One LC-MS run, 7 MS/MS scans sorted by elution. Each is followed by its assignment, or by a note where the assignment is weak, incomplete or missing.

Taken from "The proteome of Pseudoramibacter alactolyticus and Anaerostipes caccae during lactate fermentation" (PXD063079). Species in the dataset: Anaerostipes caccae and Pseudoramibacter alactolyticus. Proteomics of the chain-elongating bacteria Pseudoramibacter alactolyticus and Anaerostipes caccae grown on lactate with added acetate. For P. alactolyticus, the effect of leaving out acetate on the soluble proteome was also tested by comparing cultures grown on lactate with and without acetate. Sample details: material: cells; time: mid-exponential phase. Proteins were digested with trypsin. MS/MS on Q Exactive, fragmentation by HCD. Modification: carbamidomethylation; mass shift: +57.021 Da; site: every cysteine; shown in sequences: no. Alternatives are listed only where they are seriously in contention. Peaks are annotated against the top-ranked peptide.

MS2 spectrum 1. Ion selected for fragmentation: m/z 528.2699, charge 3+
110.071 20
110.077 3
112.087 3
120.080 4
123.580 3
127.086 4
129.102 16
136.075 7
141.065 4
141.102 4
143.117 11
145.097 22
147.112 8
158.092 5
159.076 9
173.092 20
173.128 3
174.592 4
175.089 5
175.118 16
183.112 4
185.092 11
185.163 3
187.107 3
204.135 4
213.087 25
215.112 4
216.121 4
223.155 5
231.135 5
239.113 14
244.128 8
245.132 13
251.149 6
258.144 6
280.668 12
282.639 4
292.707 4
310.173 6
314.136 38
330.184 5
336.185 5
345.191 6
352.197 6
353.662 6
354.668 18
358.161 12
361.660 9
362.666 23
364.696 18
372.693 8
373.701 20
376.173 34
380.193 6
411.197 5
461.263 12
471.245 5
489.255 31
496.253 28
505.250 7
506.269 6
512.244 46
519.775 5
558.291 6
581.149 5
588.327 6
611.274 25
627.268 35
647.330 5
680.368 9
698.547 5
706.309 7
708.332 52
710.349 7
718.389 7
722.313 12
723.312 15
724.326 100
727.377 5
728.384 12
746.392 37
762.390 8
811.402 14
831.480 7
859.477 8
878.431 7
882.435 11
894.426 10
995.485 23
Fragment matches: nothing assigned
Candidates: no reliable match

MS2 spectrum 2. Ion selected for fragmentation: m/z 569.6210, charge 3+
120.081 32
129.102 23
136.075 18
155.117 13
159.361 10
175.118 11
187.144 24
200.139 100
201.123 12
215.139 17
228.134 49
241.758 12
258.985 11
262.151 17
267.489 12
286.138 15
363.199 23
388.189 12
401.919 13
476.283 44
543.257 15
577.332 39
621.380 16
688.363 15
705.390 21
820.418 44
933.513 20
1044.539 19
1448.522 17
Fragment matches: 175.118 is y1; 187.144 is int. TL-CO; 200.139 is a2; 215.139 is int. TL; 228.134 is b2; 262.151 is y2; 286.138 is int. IGD; 363.199 is y3; 476.283 is y4; 577.332 is y5; 688.363 is y6-NH3; 705.390 is y6; 820.418 is y7; 1044.539 is y9-H2O
Candidates:
- NIIGDMELDQTLTSR via the M+1 peak (confidence 99%)
PTMs: none; Explained intensity: 65%; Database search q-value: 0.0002

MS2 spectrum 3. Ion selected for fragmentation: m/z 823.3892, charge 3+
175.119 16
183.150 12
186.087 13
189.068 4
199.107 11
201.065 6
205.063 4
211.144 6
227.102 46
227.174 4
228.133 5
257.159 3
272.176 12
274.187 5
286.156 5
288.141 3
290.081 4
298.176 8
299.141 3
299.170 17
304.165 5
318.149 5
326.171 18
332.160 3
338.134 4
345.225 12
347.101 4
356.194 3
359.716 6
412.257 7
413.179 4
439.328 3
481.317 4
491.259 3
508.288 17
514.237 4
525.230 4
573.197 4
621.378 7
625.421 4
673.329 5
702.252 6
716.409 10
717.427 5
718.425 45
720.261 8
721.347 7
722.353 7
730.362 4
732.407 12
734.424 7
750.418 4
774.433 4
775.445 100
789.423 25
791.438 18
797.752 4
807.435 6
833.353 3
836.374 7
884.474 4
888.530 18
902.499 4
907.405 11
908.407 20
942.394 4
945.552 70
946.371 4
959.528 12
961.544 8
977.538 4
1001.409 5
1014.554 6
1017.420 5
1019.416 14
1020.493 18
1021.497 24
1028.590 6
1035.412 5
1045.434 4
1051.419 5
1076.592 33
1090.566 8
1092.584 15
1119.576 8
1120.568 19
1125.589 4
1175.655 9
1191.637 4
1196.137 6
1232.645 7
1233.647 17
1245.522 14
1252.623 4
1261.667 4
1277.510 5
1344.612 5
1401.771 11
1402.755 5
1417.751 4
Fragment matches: 175.119 is y1; 228.133 is int. IGG; 257.159 is y2-NH3; 274.187 is y2; 304.165 is a2; 318.149 is int. M(ox)GL; 326.171 is int. PEV; 332.160 is b2; 345.225 is y3; 347.101 is int. GCE; 359.716 is y6++; 491.259 is y4-NH3; 508.288 is y4; 621.378 is y5; 718.425 is y6; 775.445 is y7; 888.530 is y8; 945.552 is y9; 1028.590 is y10-CH4SO; 1051.419 is b10; 1092.584 is y10; 1277.510 is b12; 1417.751 is y13
Candidates:
- W(diox)IGGTSAGCEPEVM(ox)GLGPIYAVR (confidence 75%)
- W(diox)IGGTSAGCEP(ox)EVMGLGPIYAVR (confidence 10%)

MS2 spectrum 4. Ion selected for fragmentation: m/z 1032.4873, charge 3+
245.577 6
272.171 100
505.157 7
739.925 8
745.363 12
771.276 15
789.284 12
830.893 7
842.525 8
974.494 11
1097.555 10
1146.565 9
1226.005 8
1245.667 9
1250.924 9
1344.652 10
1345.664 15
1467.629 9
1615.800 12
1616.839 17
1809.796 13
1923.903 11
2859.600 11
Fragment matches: 272.171 is y2; 745.363 is y6; 771.276 is b7-H2O; 789.284 is b7; 974.494 is y8; 1245.667 is y11; 1615.800 is y14
Candidates:
- ETEDGQEILAMDFPCLVTATKPNFDPR via the M+1 peak (confidence 60%)

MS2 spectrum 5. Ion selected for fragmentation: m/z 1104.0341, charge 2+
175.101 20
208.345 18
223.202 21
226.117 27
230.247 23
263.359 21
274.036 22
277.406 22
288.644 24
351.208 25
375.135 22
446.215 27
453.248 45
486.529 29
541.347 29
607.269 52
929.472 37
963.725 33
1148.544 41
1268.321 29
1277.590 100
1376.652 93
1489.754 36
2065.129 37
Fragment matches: 226.117 is int. PQ; 453.248 is int. PQNL; 607.269 is y5; 929.472 is b8; 1148.544 is y10; 1277.590 is y11; 1376.652 is y12; 1489.754 is y13
Candidates:
- VYDPQNLVEEIDALSSEER via the M+1 peak (confidence 90%)
PTMs: none; Explained intensity: 52%; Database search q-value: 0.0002

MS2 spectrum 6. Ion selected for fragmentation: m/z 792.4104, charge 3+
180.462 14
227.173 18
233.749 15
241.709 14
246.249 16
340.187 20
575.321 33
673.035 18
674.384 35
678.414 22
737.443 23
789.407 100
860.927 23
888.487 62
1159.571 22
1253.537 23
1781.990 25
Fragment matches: 227.173 is b2; 340.187 is int. PEI; 575.321 is y5; 674.384 is y6; 789.407 is y7; 888.487 is y8
Candidates:
- LLEEEVPEIYDGVVDVESIAR via the M+1 peak (confidence 90%)
PTMs: none; Explained intensity: 56%; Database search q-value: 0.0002

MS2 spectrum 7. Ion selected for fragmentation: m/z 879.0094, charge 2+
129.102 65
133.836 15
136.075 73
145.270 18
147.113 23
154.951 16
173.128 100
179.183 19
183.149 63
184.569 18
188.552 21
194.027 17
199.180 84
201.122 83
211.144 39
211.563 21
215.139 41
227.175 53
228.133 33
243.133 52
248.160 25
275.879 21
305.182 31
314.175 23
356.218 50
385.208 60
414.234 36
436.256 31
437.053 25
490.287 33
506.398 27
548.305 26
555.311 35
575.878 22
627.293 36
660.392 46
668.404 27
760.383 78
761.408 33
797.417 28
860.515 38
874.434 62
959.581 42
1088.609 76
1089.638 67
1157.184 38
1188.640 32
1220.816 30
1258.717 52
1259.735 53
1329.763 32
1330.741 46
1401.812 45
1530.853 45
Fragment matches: 129.102 is y1-H2O; 147.113 is y1; 199.180 is a2; 227.175 is b2; 248.160 is y2; 356.218 is b3; 385.208 is int. LEAA; 490.287 is y4; 555.311 is b6; 660.392 is y6; 668.404 is b7; 860.515 is y8; 959.581 is y9; 1258.717 is y12; 1329.763 is y13
Candidates:
- ILEAAGIEVVTGILETK via the M+1 peak (confidence 99%)
PTMs: none; Explained intensity: 30%; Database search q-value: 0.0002